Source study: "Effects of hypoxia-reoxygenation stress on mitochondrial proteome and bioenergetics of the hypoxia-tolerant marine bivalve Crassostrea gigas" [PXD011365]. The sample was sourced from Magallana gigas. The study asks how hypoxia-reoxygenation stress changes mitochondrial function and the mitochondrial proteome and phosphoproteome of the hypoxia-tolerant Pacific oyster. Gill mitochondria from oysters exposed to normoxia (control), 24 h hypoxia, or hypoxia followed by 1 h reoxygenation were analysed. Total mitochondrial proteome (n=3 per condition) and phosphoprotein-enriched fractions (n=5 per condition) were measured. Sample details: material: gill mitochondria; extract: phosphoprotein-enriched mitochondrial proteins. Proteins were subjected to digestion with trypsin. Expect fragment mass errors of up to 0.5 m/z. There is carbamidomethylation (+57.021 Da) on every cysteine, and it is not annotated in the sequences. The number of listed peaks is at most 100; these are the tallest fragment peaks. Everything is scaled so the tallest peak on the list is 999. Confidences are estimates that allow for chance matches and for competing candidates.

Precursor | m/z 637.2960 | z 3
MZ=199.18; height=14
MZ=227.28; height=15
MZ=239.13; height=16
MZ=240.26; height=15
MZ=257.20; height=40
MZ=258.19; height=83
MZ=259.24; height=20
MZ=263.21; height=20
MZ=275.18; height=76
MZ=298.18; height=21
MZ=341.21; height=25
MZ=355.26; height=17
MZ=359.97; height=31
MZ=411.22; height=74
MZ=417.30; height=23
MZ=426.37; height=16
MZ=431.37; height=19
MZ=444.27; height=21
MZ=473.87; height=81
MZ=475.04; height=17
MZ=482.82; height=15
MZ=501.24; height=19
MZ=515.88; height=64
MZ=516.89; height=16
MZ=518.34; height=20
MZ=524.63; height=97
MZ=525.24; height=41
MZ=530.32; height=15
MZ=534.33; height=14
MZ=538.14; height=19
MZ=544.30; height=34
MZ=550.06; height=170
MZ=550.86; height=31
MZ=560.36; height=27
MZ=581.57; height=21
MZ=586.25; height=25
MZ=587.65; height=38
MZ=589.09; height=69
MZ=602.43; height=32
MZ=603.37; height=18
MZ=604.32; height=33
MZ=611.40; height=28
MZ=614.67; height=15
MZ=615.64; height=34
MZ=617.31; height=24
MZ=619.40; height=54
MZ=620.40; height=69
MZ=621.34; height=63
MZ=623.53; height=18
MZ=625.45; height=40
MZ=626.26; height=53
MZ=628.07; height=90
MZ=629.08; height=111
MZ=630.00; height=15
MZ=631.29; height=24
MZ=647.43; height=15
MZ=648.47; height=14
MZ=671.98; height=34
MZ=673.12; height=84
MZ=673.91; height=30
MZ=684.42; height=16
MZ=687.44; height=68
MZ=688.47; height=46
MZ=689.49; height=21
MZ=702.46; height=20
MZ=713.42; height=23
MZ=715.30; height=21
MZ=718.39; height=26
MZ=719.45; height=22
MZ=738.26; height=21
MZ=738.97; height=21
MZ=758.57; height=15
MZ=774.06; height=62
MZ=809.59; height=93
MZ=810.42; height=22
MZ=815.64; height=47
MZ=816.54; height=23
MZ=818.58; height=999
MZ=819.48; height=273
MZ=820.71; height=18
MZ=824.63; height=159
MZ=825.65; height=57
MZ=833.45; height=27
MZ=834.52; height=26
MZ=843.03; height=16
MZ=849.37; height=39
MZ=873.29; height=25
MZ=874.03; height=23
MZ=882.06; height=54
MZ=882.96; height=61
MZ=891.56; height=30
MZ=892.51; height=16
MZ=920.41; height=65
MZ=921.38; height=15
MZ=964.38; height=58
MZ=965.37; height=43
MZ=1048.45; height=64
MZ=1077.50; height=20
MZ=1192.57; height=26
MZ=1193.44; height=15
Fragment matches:
y2-H2O 257.20
y2-NH3 258.19
y2 275.18
y8++ or b8-H2O++ 473.87
y4 518.34
y14+++ 550.06
y6 718.39
y13++ 774.06
b14-H2O++ 809.59
b14++ 818.58
y14++ 824.63
y7 833.45
b7 849.37
y15++ 882.06
b8 964.38
b8 isotope 965.37
b10 1192.57
b10 isotope 1193.44
Likeliest peptide: FDTAEREDIDAEKDQK
Confidence: firm
Formula: C79H124N22O33
Calculated monoisotopic mass: 1908.8701 Da
Mass error: -2.1 ppm
Intensity explained: 42%
Bond coverage: 9 of 15
Precursor neutral mass: 1908.866 Da
Order not fixed by the main ion series: A4-E7, A11-E12, K13-D14, Q15-K16